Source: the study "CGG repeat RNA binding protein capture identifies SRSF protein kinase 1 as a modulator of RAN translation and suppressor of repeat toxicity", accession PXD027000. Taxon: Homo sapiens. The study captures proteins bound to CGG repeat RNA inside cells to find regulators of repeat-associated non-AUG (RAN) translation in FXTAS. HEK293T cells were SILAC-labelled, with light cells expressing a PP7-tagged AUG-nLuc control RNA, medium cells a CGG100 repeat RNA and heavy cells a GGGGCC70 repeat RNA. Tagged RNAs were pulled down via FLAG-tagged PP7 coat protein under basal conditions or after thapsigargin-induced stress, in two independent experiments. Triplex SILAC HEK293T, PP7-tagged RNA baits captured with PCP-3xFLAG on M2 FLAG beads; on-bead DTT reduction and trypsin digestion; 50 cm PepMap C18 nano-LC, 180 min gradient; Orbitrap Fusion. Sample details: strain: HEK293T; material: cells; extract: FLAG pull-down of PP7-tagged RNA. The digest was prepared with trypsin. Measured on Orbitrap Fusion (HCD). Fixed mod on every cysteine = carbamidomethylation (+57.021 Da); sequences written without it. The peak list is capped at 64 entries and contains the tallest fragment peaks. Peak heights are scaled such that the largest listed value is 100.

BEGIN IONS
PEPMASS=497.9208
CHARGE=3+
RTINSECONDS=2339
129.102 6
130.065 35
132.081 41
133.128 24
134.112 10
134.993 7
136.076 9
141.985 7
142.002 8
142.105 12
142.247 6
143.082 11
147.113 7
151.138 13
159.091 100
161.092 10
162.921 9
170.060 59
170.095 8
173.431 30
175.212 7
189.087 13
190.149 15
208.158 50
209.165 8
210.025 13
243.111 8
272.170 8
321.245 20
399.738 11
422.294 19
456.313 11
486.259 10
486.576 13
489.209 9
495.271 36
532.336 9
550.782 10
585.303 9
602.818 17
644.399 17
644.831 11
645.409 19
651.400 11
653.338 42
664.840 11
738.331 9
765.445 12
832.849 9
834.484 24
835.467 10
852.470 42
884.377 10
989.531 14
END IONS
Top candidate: WTSQHSNTQTLGK[Label:2H(4)]
Confidence in the match: firm
Alternatives: none close
Modified residues: a SILAC label on K13
Formula: C63H94[2H]4N20O22
Monoisotopic mass: 1490.7416 Da
Bonds covered: 10 of 12
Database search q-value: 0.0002
From protein: La-related protein 1 (LARP1, Q6PKG0)
Residues: 1084-1096
Order taken from the database: S3-Q4, T8-Q9
Labelled peaks:
- 159.091: imm W
- 208.158: y2
- 852.470: y8
- 653.338: y12++
- 495.271: y9++
- 133.128: y1-H2O
- 321.245: y3
- 422.294: y4
- 602.818: y11++
- 190.149: y2-H2O
- 989.531: y9
- 189.087: internal TS
- 151.138: y1
- 765.445: y7
- 651.400: y6
- 644.831: y12-NH3++
- 161.092: internal TS-CO
- 486.259: y9-H2O++
- 550.782: y10-NH3++
- 134.112: y1-NH3
- 532.336: y5-H2O